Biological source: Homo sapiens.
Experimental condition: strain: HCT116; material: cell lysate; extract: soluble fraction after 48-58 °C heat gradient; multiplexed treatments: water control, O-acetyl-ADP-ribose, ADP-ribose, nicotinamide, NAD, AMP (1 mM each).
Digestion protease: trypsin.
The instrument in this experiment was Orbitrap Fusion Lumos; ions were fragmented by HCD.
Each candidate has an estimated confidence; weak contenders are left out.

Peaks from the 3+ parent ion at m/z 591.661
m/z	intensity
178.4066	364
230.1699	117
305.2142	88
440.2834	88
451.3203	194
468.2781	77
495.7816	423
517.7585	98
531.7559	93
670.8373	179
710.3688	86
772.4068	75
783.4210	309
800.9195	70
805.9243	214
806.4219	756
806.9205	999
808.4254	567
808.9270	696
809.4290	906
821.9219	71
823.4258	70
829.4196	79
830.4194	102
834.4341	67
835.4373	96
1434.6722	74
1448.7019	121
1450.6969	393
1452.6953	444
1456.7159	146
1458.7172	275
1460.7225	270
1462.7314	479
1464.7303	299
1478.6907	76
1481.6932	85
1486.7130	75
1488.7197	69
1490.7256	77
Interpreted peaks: none
Possible identities: no reliable match
Neutral mass: 1771.961 Da